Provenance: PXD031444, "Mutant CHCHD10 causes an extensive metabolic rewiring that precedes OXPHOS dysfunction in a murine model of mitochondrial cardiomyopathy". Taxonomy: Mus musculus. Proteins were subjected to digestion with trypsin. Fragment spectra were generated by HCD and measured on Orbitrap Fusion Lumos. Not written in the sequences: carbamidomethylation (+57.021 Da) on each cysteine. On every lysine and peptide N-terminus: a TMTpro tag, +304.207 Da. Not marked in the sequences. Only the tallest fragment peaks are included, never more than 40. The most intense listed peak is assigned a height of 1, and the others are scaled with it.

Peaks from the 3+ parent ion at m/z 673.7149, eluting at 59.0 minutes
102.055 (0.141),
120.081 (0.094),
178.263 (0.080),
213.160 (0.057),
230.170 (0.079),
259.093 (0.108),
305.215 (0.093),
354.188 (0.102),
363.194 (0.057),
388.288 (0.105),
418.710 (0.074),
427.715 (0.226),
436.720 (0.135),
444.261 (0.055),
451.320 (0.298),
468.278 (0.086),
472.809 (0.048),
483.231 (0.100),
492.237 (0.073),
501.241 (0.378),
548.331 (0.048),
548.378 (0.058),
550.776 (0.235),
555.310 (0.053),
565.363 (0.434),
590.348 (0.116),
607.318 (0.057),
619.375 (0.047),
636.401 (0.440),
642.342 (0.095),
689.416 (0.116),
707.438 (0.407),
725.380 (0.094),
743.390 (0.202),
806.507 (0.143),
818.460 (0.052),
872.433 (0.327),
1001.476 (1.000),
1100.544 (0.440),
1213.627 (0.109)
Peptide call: YSSTEEVLVAANK
Est. probability: 99%
Other possibilities: none close
Mods: only the fixed ones
Elemental formula: C77[13C]14H149N17[15N]4O29
Theoretical neutral mass: 2018.1181 Da
Precursor mass error: +2.4 ppm
Bond coverage: 12 of 12
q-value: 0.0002
From protein: Integrin alpha-1 (Itga1, Q3V3R4)
Location: 227-239
Taxon: Mus musculus
Neutral mass: 2018.123 Da
Order taken from the database: none
Fragment assignments:
102.055: immonium E
213.160: int(VL)
259.093: int(EE)
305.215: whole tag
451.320: y1
468.278: b1
548.331: y2-NH3
555.310: b2
565.363: y2
619.375: y3-NH3
636.401: y3
642.342: b3
707.438: y4
725.380: b4-H2O
743.390: b4
806.507: y5
872.433: b5
1001.476: b6
1100.544: b7
1213.627: b8